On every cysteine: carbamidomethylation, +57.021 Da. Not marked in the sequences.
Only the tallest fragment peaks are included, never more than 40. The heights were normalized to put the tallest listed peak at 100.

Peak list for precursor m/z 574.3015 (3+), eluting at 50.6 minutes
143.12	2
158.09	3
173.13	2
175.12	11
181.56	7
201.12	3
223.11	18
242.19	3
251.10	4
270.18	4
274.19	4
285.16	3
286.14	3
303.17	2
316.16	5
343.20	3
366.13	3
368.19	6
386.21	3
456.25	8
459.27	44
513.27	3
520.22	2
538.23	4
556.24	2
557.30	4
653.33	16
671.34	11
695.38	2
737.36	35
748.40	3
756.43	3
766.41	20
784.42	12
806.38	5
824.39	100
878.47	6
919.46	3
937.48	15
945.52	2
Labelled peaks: 143.12 imm. K(ac) | 158.09 y1-NH3 | 173.13 internal IS-CO | 175.12 y1 | 201.12 internal IS | 223.11 internal SY-CO | 242.19 internal VK(+42.01)-CO | 251.10 internal SY | 270.18 internal VK(+42.01) | 274.19 y2 | 285.16 internal K(+42.01)GG | 286.14 b3 | 366.13 internal SYD | 386.21 internal K(+42.01)GGT | 456.25 b4 | 459.27 y4 | 513.27 b5 | 653.33 b7-H2O | 671.34 b7 | 737.36 y6 | 756.43 a8 | 766.41 b8-H2O | 784.42 b8 | 806.38 y7-H2O | 824.39 y7 | 919.46 y8-H2O | 937.48 y8
Match: ADVK(+42.01)GGTLISYDGQVR (99%)
Modifications: acetylation on K4 | Precursor error: +2.0 ppm | Matched intensity: 87% | Bonds covered: 10 of 15 | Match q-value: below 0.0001 | Protein: UTP--glucose-1-phosphate uridylyltransferase (UGP1, P32861) | Residues: 277-292 | Organism: Saccharomyces cerevisiae | Measured neutral mass: 1719.883 Da | Residues the ladder does not order: A1-V3, G6-T7, Y11-D12, G13-Q14

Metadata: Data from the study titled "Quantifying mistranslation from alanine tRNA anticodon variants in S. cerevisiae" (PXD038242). Sample: Saccharomyces cerevisiae. The sample: material: cells; medium: medium lacking leucine and uracil. The protein sample was treated with trypsin for digestion. Instrument: Orbitrap Eclipse (fragmentation by HCD).